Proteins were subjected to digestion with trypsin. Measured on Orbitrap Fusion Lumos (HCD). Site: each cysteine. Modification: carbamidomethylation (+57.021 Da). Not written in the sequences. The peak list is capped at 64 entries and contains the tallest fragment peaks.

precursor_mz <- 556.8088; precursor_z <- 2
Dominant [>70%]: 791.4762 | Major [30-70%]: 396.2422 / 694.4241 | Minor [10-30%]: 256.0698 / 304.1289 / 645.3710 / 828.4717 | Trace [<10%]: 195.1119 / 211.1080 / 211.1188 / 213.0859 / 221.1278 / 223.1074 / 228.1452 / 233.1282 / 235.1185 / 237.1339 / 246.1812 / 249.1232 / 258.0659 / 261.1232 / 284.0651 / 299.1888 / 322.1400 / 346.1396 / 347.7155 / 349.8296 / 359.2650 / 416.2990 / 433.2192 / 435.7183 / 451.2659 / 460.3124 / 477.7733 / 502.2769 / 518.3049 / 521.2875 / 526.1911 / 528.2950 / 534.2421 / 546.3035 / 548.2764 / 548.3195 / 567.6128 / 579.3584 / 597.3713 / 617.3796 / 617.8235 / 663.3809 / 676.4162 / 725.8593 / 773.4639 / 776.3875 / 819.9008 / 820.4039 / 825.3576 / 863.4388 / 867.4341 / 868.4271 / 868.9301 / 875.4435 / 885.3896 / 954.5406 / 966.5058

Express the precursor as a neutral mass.
The m/z less the proton mass (1.00728), all multiplied by 2, is 1111.603 Da.

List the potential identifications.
{"ASYPPHTIVK": "99%"}

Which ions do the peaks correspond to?
195.1119 = int PP; 233.1282 = int YP-CO; 235.1185 = int PH; 246.1812 = y2; 261.1232 = int YP; 299.1888 = y5²⁺; 304.1289 = b3-H2O; 322.1400 = b3; 347.7155 = y6²⁺; 359.2650 = y3; 396.2422 = y7²⁺; 433.2192 = int PPHT; 451.2659 = int HTIV; 460.3124 = y4; 477.7733 = y8²⁺; 521.2875 = y9²⁺; 546.3035 = int PPHTI; 548.3195 = int PHTIV; 579.3584 = y5-H2O; 597.3713 = y5; 645.3710 = int PPHTIV; 676.4162 = y6-H2O; 694.4241 = y6; 773.4639 = y7-H2O; 791.4762 = y7; 867.4341 = b8; 954.5406 = y8; 966.5058 = b9

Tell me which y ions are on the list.
y2, y3, y4, y5, y6, y7, y8 and y9.

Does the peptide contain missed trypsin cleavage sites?
Missed sites: 0.

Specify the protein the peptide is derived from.
Dihydrolipoyllysine-residue acetyltransferase component of pyruvate dehydrogenase complex, mitochondrial (CTHT_0032020, G0S4X6, Chaetomium thermophilum), residues 29 to 38.

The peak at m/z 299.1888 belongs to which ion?
m/z 299.1888 is y5²⁺: the last 5 residues (HTIVK), charge 2+.